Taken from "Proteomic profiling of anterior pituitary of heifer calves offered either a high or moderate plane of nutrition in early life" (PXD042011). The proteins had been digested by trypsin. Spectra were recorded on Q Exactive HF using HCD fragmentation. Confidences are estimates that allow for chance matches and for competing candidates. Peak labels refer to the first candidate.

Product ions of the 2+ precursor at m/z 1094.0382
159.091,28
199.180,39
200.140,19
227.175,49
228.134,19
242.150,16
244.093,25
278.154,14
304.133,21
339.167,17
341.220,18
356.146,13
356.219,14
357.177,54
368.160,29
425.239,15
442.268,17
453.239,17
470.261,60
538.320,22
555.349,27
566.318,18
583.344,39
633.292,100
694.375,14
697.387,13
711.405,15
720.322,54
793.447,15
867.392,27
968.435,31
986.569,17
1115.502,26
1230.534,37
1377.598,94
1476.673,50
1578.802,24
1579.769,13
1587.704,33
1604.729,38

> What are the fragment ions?
y2 +MK = 278.154 | y5 +PEE = 633.292 | y6 +S = 720.322 | y7 +F = 867.392 | y8 +T = 968.435 | y9 +F = 1115.502 | y10 +D = 1230.534 | y11 +F = 1377.598 | y12 +V = 1476.673 | y13 +Q = 1604.729 | b2 +IL = 227.175 | b3 +E = 356.219 | b4 +N = 470.261 | b5 +I = 583.344 | b6 +Q = 711.405 | y13-NH3 = 1587.704 | b5-NH3 = 566.318 | b6-NH3 = 694.375 | b7-NH3 = 793.447 | a2 = 199.180 | a4 = 442.268 | a5 = 555.349 | internal NI-CO = 200.140 | internal NI = 228.134 | internal IQ = 242.150 | internal EN = 244.093 | internal LEN-H2O = 339.167 | internal IQV = 341.220 | internal PEE = 356.146 | internal LEN = 357.177

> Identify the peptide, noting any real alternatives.
ILENIQVFDFTFSPEEMK [0.99]

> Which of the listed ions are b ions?
b2, b3, b4, b5 and b6.